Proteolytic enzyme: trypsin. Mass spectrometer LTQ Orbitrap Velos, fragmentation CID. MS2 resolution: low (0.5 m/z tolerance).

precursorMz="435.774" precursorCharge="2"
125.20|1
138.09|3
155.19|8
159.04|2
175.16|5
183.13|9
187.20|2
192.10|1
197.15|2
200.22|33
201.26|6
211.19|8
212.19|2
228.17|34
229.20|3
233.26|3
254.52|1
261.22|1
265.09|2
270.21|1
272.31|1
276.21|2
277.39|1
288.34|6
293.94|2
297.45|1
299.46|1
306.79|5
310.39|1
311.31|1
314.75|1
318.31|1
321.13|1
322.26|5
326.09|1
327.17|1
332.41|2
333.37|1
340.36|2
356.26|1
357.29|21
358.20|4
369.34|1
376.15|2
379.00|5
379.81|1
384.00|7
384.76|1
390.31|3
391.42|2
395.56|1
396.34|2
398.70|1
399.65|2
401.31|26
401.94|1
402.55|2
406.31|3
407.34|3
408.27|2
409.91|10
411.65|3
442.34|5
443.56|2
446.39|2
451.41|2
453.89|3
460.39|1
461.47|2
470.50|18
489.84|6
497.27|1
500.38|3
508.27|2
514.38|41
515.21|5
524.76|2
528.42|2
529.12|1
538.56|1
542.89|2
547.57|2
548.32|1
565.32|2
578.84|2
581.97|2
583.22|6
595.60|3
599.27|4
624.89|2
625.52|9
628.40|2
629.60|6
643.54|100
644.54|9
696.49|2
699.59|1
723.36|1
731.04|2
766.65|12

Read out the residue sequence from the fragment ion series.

Precursor m/z 435.774, charge 2+, neutral mass 869.533 Da.

For the y series, read from the C-terminus and start from water plus a proton (19.018):
y1 175.16: +156.14 = R
y2 288.34: +113.18 = L/I
y3 401.31: +112.97 = L/I
y4 514.38: +113.07 = L/I
y5 643.54: +129.16 = E
From the final y ion to the full peptide (MH+): 227.00 = a mass that would fit A + R, or K/Q + V, or L/I + N

b ladder from the N-terminus, baseline proton = 1.007:
b2 228.17: +227.16 = a mass that would fit A + R, or K/Q + V, or L/I + N
b3 357.29: +129.12 = E
b4 470.50: +113.21 = L/I
b6 696.49: +225.99 = a mass that would fit E + P, or L/I + L/I
Spacing between the final b ion and MH+ minus water: 156.04 = R

From these steps alone: (227.16 Da)ELLLR. L is written for L/I.

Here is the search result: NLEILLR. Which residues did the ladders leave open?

227.16 = NL (calculated 227.127)
Peptide mass: 869.533 Da (calculated).

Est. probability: 99%
Annotated peaks:
mz,ion
175.16,y1
288.34,y2
401.31,y3
514.38,y4
643.54,y5
228.17,b2
357.29,b3
470.50,b4
696.49,b6
625.52,y5-H2O
211.19,b2-NH3
200.22,a2
358.20,b3 13C
515.21,y4 13C
644.54,y5 13C